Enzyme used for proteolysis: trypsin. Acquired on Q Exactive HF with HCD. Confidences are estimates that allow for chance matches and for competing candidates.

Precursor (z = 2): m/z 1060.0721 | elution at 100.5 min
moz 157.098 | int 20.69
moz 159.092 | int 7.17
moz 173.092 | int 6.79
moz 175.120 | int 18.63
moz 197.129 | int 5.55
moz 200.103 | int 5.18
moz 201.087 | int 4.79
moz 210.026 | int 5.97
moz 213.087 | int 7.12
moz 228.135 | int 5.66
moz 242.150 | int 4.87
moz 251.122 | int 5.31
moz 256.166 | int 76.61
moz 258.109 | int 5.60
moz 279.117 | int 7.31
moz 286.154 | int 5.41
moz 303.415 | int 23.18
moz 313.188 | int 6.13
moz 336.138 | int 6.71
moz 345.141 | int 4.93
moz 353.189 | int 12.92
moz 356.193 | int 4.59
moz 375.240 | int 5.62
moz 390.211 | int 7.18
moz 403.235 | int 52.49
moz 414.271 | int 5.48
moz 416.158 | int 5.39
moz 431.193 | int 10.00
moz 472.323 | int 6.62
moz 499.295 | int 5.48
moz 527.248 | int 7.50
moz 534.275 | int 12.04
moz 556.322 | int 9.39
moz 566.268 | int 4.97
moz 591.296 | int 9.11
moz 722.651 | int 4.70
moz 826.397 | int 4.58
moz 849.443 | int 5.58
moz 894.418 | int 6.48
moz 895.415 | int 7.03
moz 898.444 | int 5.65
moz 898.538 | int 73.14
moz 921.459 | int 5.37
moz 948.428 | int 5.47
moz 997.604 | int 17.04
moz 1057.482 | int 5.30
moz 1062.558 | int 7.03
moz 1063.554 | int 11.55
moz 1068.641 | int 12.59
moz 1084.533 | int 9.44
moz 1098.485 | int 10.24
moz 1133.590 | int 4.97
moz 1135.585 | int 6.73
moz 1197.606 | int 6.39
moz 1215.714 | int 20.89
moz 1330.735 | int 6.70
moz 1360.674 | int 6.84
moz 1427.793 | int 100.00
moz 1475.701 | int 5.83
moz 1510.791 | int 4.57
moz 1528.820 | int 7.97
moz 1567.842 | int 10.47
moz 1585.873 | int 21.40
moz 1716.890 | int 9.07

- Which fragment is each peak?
  175.12: y1, 472.32: y4, 898.54: y8, 997.60: y9, 1068.64: y10, 1215.71: y11, 1330.74: y12, 1427.79: y13, 1585.87: y15, 1716.89: y16, 157.10: b1, 256.17: b2, 403.24: b3, 534.28: b4, 591.30: b5, 1567.84: y15-H2O, 375.24: a3, 173.09: int. EA-CO, 197.13: int. VP, 201.09: int. EA, 213.09: int. PD, 251.12: int. FM-CO, 279.12: int. FM, 336.14: int. FMG, 431.19: int. PDFA

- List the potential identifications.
  [Carbamyl]-IVFMGTPDFAVPSLEALLR (0.90)

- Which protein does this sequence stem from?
  Methionyl-tRNA formyltransferase (fmt, A0A0S4KV64), residues 3 to 21.

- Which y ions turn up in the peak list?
  y1, y4, y8, y9, y10, y11, y12, y13, y15 and y16.

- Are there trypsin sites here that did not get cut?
  Zero.

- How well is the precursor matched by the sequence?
  The calculated m/z comes out at 1060.0665, for an error of +5.3 ppm.